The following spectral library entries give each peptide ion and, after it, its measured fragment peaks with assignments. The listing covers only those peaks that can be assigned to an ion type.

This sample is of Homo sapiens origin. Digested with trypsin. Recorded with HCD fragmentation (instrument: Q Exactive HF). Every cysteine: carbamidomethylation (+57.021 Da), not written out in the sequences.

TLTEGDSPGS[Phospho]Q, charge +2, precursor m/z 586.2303
'129.066': 4 "y1-18"
'130.050': 8 "y1-17"
'147.077': 12 "y1"
'187.144': 100 "a2"
'197.129': 4 "b2-18"
'215.139': 48 "b2"
'216.098': 19 "y2-98"
'273.120': 5 "y3-98"
'298.176': 6 "b3-18"
'316.187': 8 "b3"
'370.173': 64 "y4-98"
'403.147': 4 "TEGD internal"
'457.205': 12 "y5-98"
'468.150': 24 "y4"
'555.182': 5 "y5"
'629.253': 16 "y7-98"
'686.300': 8 "b7-18"
'704.310': 4 "b7"
'758.296': 9 "y8-98"
'859.344': 32 "y9-98"
Conf.: very high

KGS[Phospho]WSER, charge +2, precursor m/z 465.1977
'158.093': 1 "y1-17"
'169.097': 3 "b2-17"
'175.119': 8 "y1"
'186.124': 10 "b2"
'255.145': 4 "b3-98"
'304.162': 2 "y2"
'352.162': 1 "y6-98(2+)"
'353.122': 1 "b3"
'391.194': 5 "y3"
'416.210': 100 "p-98(2+)"
'456.193': 3 "p-18(2+)"
'456.685': 12 "p-17(2+)"
'577.274': 12 "y4"
'646.296': 16 "y5-98"
'657.300': 1 "b6-98"
'703.317': 33 "y6-98"
'744.273': 2 "y5"
'801.295': 2 "y6"
Conf.: very high

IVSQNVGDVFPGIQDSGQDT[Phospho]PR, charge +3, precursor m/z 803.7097
'120.081': 46 "imm. F"
'155.082': 29 "PG internal"
'185.165': 15 "a2"
'213.160': 10 "b2"
'244.093': 7 "QD internal"
'268.166': 11 "PGI internal"
'272.172': 100 "y2"
'330.141': 11 "SQN internal"
'396.225': 31 "PGIQ internal"
'429.210': 8 "VSQN internal"
'444.210': 6 "IQDS internal"
'453.186': 7 "y3"
'511.252': 20 "PGIQD internal"
'533.204': 7 "y9-18(2+)"
'568.213': 7 "y4"
'598.286': 7 "PGIQDS internal"
'626.802': 8 "y12-98(2+)"
'655.318': 10 "y6-98"
'675.789': 54 "y12(2+)"
'700.332': 6 "y13-98(2+)"
'742.346': 6 "y7-98"
'749.324': 7 "y13(2+)"
'749.823': 11 "y13(2+) iso1"
'753.293': 18 "y6"
'813.409': 17 "b8"
'840.326': 29 "y7"
'857.376': 11 "y8-98"
'895.456': 9 "b9-17"
'912.479': 23 "b9"
'955.352': 30 "y8"
'1042.523': 10 "b10-17"
'1059.549': 13 "b10"
'1060.550': 14 "b10 iso1"
'1066.385': 26 "y9-17"
'1083.408': 7 "y9"
'1252.590': 13 "y12-98"
'1350.567': 19 "y12"
Conf.: very high